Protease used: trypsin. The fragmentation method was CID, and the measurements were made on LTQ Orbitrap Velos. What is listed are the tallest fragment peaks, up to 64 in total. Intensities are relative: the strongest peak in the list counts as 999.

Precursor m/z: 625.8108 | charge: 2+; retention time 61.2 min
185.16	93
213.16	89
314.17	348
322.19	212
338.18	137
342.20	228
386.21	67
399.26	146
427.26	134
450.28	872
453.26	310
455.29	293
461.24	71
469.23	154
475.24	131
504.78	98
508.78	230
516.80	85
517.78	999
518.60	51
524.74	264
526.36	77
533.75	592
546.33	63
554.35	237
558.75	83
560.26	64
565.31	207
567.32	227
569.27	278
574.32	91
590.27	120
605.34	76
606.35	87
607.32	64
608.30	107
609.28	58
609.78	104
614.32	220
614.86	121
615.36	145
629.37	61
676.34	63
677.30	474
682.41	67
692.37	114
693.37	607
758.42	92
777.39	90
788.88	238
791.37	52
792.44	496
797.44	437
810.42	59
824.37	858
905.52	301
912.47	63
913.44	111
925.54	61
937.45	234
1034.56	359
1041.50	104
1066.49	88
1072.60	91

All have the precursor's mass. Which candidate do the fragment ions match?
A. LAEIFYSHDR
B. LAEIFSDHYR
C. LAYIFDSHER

Answer: B
b and y ions matched to peaks: 10 for A, 14 for B and 4 for C.

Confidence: almost certain
Annotated peaks: y2 at 338.18, y3 at 475.24, y4 at 590.27, y5 at 677.30, y6 at 824.37, y7 at 937.45, y7++ at 469.23, y8 at 1066.49, y8++ at 533.75, y9++ at 569.27, b3 at 314.17, b4 at 427.26, b5 at 574.32, b8 at 913.44, y8-H2O++ at 524.74, y9-H2O++ at 560.26, a4 at 399.26, a5 at 546.33, int AEIF at 461.24